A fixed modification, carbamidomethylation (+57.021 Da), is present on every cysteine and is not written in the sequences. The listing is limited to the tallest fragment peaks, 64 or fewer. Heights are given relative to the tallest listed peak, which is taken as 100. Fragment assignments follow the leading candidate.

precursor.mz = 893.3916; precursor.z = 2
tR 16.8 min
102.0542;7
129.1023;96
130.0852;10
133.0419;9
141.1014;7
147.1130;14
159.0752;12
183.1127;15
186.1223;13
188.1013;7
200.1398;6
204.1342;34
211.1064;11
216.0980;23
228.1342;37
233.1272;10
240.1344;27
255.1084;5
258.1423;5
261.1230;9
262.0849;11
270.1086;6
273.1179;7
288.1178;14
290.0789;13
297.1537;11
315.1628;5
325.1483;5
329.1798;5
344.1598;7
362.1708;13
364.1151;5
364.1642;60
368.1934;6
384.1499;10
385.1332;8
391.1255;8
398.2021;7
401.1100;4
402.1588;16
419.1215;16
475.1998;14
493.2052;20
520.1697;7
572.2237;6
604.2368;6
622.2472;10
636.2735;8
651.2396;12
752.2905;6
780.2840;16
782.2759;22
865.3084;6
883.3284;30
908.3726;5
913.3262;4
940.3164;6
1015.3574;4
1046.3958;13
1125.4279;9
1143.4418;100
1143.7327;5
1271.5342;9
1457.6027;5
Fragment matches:
147.1130 → y1
204.1342 → y2
364.1642 → y3
493.2052 → y4
622.2472 → y5
782.2759 → y6
883.3284 → y7
1046.3958 → y8
1143.4418 → y9
572.2237 → y9^2+
1271.5342 → y10
636.2735 → y10^2+
1457.6027 → y12
228.1342 → b2
329.1798 → b3
129.1023 → y1-H2O
130.0852 → y1-NH3
186.1223 → y2-H2O
475.1998 → y4-H2O
604.2368 → y5-H2O
865.3084 → y7-H2O
1125.4279 → y9-H2O
211.1064 → b2-NH3
368.1934 → b4-H2O
200.1398 → a2
159.0752 → internal TG
188.1013 → internal NT-CO
216.0980 → internal NT
233.1272 → internal PY-CO
240.1344 → internal EK-H2O
255.1084 → internal NTG-H2O
258.1423 → internal EK
261.1230 → internal PY
262.0849 → internal TC
270.1086 → internal TGE-H2O
273.1179 → internal NTG
288.1178 → internal TGE
290.0789 → internal CE
297.1537 → internal GEK-H2O
315.1628 → internal GEK
344.1598 → internal PYT-H2O
362.1708 → internal PYT
391.1255 → internal TCE
401.1100 → internal CEE-H2O
402.1588 → internal NTGE
419.1215 → internal CEE
520.1697 → internal TCEE
651.2396 → internal PYTCE
780.2840 → internal PYTCEE
102.0542 → imm(E)
133.0419 → imm(C(cam))
Best hit: INTGEKPYTCEECGK - 99%
Calculated monoisotopic mass: 1784.7709 Da; Backbone bonds with an ion: 12 of 14; Measured neutral mass: 1784.769 Da

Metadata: Sample details: run type: standard. Which fragmentation method? HCD. No biological sample was used; the peptides were synthesised.